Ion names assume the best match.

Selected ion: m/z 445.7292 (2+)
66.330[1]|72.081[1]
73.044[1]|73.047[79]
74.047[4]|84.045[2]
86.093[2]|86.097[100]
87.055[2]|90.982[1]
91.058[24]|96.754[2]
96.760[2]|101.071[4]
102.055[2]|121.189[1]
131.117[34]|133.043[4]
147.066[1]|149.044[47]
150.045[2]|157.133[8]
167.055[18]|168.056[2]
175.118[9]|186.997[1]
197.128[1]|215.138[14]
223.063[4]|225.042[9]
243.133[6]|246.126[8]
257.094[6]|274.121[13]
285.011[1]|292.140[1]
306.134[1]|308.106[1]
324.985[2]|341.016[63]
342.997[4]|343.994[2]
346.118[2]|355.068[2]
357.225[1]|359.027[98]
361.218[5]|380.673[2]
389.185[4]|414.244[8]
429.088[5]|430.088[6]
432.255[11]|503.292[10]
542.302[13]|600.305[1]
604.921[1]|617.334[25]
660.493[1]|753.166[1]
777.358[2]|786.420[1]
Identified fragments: 86.097 L/I immonium, 617.334 y6, 274.121 b2, 432.255 y4, 503.292 y5, 175.118 y1, 246.126 a2, 414.244 y4-18, 361.218 y3, 389.185 y7^2, 133.043 C(cam) immonium, 87.055 N immonium, 380.673 y7-17^2, 346.118 C[+57.0215]NA internal, 777.358 y7, 600.305 y6-17, 72.081 V immonium
Best hit: LC[+57.0215]NAASVR
Estimated probability: 0.99
Elemental formula: C35H63N13O12S; Calculated monoisotopic mass: 889.4440 Da; Share of listed intensity explained: 30%; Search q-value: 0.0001; From protein: Phosphotransferase (TRIADDRAFT_50939, B3S8Y6); Position in protein: 327-334; Precursor neutral mass: 889.444 Da; Residues whose order the peaks leave open: S6-V7

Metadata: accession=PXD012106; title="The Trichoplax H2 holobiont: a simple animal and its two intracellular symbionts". Sample from Trichoplax sp. H2. The sample: material: whole animals. Protein digestion was performed with trypsin. MS instrument: Q Exactive | fragmentation: HCD.